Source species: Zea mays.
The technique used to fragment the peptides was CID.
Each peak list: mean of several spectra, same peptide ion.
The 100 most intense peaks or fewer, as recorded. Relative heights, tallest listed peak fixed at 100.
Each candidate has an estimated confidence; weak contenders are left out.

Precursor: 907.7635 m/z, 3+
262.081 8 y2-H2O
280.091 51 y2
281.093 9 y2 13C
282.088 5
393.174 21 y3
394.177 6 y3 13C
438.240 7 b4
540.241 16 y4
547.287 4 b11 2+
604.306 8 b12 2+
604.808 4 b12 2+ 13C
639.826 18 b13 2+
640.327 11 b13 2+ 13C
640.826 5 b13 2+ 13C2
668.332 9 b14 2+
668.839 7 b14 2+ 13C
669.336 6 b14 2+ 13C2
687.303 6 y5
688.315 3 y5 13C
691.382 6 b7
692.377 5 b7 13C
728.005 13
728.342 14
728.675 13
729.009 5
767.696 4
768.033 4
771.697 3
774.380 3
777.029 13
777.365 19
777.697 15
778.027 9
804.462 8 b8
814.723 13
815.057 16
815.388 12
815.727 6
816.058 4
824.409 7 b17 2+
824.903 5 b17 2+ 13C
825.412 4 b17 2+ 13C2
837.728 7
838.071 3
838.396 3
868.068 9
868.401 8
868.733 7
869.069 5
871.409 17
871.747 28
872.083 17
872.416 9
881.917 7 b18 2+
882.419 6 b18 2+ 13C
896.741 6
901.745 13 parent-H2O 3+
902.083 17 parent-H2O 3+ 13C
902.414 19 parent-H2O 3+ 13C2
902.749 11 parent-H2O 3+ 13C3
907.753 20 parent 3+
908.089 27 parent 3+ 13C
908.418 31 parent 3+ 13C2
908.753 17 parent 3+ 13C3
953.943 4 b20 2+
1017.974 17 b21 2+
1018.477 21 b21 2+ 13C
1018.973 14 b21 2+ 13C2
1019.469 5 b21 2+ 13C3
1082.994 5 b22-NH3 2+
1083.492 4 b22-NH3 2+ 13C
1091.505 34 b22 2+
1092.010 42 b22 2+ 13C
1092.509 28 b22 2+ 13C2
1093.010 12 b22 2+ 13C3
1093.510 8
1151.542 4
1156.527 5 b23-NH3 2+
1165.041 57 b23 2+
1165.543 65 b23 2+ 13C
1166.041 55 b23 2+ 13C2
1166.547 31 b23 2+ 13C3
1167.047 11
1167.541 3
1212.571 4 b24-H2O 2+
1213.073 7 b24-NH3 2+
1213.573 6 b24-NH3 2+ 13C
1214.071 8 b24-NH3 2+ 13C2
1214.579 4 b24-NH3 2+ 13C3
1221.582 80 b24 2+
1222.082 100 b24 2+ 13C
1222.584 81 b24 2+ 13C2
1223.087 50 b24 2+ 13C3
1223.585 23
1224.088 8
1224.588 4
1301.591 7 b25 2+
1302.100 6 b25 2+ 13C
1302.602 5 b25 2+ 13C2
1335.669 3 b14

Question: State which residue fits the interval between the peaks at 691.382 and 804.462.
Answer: With a residue mass of 113.084, leucine or isoleucine (L/I) matches the gap of 113.080.

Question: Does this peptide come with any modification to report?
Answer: Yes. To report: deamidation on N18 and carbamidomethylation on C25.

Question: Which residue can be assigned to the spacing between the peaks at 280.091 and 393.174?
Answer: A gap of 113.083 fits leucine or isoleucine (L/I), residue mass 113.084.

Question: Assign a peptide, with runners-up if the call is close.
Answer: KHTAPGVLSMANAGPNTN(+0.98)GSQFFIC(+57.02)T - strong, 95%